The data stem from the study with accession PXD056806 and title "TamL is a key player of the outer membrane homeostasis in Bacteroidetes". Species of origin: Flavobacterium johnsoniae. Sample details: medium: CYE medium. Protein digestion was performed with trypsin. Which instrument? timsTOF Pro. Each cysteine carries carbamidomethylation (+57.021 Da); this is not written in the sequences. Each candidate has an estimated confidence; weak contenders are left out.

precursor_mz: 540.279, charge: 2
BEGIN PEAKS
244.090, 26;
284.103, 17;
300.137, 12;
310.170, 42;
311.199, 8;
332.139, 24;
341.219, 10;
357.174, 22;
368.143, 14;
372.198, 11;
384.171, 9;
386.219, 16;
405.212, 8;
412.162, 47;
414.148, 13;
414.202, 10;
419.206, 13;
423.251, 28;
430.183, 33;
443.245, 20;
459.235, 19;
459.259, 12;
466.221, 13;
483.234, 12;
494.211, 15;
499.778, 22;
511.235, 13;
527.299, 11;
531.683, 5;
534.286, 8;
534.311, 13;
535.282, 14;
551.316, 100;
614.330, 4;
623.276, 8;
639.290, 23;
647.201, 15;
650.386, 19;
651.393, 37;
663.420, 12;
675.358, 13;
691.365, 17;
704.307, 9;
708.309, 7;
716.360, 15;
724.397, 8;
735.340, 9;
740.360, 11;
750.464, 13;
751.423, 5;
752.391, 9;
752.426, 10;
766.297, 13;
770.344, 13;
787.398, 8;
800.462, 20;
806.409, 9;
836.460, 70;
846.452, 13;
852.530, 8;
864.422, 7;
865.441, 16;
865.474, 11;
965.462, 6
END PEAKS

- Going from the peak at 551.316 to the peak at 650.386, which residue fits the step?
  A gap of 99.070 fits valine (V), residue mass 99.068.

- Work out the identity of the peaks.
  b2	244.090
y2	310.170
QIY internal	405.212
b3-H2O	412.162
y3	423.251
b4-H2O	511.235
y4-NH3	534.286
y4	551.316
b5-H2O	639.290
y5	650.386
y6	836.460

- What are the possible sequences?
  ENWVQIYK - 98%

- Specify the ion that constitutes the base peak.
  The signal at m/z 551.316 corresponds to y4, namely the last 4 residues (QIYK), charge 1+.

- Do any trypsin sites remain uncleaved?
  No, none.

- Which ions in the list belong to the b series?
  b2.

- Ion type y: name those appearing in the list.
  y2, y3, y4, y5 and y6.